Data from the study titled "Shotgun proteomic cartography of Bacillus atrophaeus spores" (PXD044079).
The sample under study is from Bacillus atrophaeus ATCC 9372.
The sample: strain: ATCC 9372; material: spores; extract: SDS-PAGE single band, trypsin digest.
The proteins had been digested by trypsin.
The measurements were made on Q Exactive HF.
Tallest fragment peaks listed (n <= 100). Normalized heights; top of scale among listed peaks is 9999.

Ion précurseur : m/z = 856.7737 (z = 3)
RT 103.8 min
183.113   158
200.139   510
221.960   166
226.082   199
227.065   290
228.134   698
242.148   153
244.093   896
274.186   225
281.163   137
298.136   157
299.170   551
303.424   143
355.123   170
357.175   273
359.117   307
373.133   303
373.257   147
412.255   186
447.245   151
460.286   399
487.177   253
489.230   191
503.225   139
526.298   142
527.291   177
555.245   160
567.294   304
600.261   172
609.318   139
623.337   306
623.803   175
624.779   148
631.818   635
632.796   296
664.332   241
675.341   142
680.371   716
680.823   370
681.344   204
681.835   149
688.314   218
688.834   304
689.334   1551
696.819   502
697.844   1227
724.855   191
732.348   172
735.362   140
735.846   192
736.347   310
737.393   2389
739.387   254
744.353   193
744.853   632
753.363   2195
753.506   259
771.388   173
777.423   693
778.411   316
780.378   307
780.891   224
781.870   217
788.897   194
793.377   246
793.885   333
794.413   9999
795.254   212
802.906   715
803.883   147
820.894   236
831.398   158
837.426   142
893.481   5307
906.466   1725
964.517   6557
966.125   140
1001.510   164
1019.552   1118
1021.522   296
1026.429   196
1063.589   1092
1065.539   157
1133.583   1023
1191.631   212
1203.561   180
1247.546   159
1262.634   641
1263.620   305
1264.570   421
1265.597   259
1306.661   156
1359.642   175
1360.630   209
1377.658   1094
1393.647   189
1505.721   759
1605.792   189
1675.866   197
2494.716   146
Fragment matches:
y2 +VR 274.186
y3 +V 373.257
y4 +S 460.286
y6 +GY 680.371
y7 +G 737.393
y8 +G 794.413
y9 +V 893.481
y9 2+ 447.245
y10 +A 964.517
y11 +V 1063.589
y12 +Q 1191.631
y13 +D 1306.661
y19 2+ 1021.522
b3 +LGA 242.148
b4 +G 299.170
b5 +L 412.255
b7 +DH 664.332
b8 +L 777.423
b9 +E 906.466
b10 +L 1019.552
b11 +N 1133.583
b11 2+ 567.294
b12 +E 1262.634
b12 2+ 631.818
b13 +D 1377.658
b13 2+ 689.334
b14 +Q 1505.721
b14 2+ 753.363
b15 2+ +V 802.906
b4-H2O 281.163
b13-H2O 1359.642
b13-NH3 1360.630
b13-NH3 2+ 680.823
b14-H2O 2+ 744.353
b14-NH3 2+ 744.853
b15-H2O 2+ 793.885
internal-LN-CO 200.139
internal-NE-H2O 226.082
internal-LN 228.134
internal-NE 244.093
internal-EDQ-H2O 355.123
internal-ELN 357.175
internal-NED 359.117
internal-EDQ 373.133
internal-NEDQ 487.177
Peptide: LGAGLDHLELNEDQVAVGGGYSVVR
Reliability: very high, 99%
Modifications: none; Chemical formula: C111H178N32O38; Precursor mass error: +0.5 ppm; Bond coverage: 20 of 24; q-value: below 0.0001